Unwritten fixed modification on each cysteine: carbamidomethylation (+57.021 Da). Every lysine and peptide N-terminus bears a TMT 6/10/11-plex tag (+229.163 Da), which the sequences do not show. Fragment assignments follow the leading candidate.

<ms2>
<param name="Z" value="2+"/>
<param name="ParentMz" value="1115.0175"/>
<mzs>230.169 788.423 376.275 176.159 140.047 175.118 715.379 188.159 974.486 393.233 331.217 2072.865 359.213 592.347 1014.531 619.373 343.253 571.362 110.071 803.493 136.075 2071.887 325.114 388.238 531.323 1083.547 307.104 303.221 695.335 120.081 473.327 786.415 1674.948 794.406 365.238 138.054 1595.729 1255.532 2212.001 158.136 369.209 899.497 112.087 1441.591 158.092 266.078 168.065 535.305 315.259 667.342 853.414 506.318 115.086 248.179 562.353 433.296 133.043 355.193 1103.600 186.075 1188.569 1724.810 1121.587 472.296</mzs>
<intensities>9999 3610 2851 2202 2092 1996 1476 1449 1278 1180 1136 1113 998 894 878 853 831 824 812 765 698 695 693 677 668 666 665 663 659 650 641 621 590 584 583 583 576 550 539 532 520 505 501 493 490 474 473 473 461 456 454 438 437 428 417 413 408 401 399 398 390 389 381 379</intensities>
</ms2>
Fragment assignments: 230.169 = tag ion, 788.423 = y8, 175.118 = y1, 974.486 = y10, 331.217 = b1, 388.238 = b2, 531.323 = y5, 303.221 = a1, 695.335 = b4, 120.081 = immonium F, 1255.532 = b8, 112.087 = immonium R-NH3, 1441.591 = b10, 158.092 = y1-NH3, 535.305 = b3, 667.342 = a4, 133.043 = immonium C(cam)
Peptide call: TGFCWCVDADGAELVGSR, almost certain
Modifications: only the fixed ones
Species: Nematostella vectensis
Neutral mass: 2228.020 Da
Stretches of unproven order: W5-D8, A9-D10, G11-E13, L14-S17

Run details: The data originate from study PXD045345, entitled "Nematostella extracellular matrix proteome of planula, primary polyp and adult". In terms of species, the sample is from Nematostella vectensis. For digestion, trypsin was used. MS used: Q Exactive.